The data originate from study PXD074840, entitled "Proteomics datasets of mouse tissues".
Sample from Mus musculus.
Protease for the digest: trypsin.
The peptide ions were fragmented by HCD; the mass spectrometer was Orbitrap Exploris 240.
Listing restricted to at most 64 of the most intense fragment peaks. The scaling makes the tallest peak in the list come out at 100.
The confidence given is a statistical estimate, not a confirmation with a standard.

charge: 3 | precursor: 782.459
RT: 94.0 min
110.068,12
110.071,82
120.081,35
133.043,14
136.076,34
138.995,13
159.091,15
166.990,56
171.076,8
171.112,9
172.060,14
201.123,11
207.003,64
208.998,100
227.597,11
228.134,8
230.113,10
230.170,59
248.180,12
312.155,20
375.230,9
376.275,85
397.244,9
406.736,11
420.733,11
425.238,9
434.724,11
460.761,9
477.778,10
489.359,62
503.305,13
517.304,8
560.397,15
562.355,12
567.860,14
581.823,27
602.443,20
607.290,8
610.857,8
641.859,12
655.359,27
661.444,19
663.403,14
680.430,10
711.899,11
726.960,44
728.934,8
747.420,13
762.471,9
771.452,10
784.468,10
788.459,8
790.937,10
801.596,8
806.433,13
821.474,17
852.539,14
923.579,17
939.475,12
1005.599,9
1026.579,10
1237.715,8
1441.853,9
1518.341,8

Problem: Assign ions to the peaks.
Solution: 376.275 [y1+ +K(tmt)], 489.359 [y2+ +L], 602.443 [y3+ +L], 852.539 [y5+ +SY], 923.579 [y6+ +A], 460.761 [b6++], 517.304 [b7++ +I], 581.823 [b8++ +E], 655.359 [b9++ +F], 711.899 [b10++ +L], 747.420 [b11++ +A], 790.937 [b12++ +S], 806.433 [b5-NH3+], 120.081 [imm. F], 136.076 [imm. Y], 230.170 [whole tag]

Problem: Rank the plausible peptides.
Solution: (tmt)-ERPPNPIEFLASYLLK(tmt)
Assignment confidence: 0.99

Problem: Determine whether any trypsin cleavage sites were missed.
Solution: None were missed.

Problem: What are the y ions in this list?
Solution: y1, y2, y3, y5 and y6.